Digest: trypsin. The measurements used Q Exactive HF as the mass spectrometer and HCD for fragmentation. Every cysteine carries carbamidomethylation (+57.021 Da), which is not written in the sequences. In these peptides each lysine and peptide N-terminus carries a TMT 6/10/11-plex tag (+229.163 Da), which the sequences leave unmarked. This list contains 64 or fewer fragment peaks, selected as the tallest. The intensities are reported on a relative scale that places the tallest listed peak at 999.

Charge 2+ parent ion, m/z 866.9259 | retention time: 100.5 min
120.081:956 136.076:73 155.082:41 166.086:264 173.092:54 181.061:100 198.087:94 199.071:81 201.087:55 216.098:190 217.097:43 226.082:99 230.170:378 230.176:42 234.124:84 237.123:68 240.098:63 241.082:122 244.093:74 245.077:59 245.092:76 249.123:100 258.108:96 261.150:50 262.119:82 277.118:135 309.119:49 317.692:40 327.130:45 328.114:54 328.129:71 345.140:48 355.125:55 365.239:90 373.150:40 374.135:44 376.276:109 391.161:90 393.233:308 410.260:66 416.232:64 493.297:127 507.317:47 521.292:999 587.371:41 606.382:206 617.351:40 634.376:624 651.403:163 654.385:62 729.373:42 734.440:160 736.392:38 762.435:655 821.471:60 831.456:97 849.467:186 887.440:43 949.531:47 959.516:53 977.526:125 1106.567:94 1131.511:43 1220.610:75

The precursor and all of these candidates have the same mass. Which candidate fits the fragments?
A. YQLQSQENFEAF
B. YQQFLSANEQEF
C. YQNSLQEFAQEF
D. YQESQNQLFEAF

(A)
Matched b and y ions: 10 for A, 3 for B, 3 for C and 5 for D.

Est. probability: 0.99
What each peak is: y1 (166.086); y2 (237.123); b1 (393.233); b2 (521.292); b3 (634.376); b4 (762.435); b5 (849.467); b6 (977.526); b7 (1106.567); b8 (1220.610); b3-NH3 (617.351); b5-H2O (831.456); b6-H2O (959.516); a1 (365.239); a2 (493.297); a3 (606.382); a4 (734.440); a5 (821.471); a6 (949.531); int EA-CO (173.092); int QS-H2O (198.087); int EA (201.087); int QS (216.098); int EN-H2O (226.082); int NF-CO (234.124); int QE-H2O (240.098); int EN (244.093); int FE-CO (249.123); int QE (258.108); int NF (262.119); int FE (277.118); int SQE-H2O (327.130); int SQE (345.140); int ENF-H2O (373.150); int ENF (391.161); imm(F) (120.081); imm(Y) (136.076); cleaved tag (230.170)